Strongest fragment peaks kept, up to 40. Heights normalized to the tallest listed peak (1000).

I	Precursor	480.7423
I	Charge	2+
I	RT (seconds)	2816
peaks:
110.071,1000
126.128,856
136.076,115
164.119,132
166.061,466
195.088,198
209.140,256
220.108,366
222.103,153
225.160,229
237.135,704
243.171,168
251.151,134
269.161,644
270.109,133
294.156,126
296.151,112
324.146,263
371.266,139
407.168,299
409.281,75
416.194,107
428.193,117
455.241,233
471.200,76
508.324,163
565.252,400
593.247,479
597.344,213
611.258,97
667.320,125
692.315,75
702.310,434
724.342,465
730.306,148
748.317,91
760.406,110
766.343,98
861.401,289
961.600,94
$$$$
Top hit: VHGPDWHL (prob. 99%)
Mods: none
Theoretical neutral mass: 959.4613 Da
Precursor error: +9.0 ppm
Backbone bonds with an ion: 5 of 7
Source protein: Neuroblast differentiation-associated protein AHNAK (AHNAK, Q09666)
Taxon: Homo sapiens
Order taken from the database: P4-D5, H7-L8
Assignments: {"y2 +HL": 269.161, "y3 +W": 455.241, "y5 +PD": 667.320, "y6 +G": 724.342, "y7 +H": 861.401, "b2 +VH": 237.135, "b3 +G": 294.156, "b6 +PDW": 692.315, "y2-H2O": 251.151, "a2": 209.140, "internal GPD": 270.109, "internal HGPD": 407.168, "immonium H": 110.071}

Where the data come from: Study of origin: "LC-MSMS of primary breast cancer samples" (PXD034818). The sample was taken from Homo sapiens. The study characterized the MHC class I immunopeptidome of primary breast tumours from two subtypes, hormone-receptor positive and triple negative, to find tumour-specific and tumour-associated antigens for immunotherapy. Peptide identifications were made against personalized proteogenomic databases built from each tumour's RNA-Seq data. This deposit holds a subset of the tumours, several injected twice. MHC I-associated peptides were eluted from fresh frozen tumours, labelled with TMTzero and desalted on C18. They were analysed by nanoLC (C18, 90 min gradient) on an Orbitrap Fusion with HCD MS/MS. Sample details: material: primary breast tumour tissue; clinical group: breast cancer; treatment: none (no chemotherapy before resection); extract: MHC class I-associated peptides. Digestion: none; peptides measured without protease treatment. Note that the instrument was Orbitrap Fusion.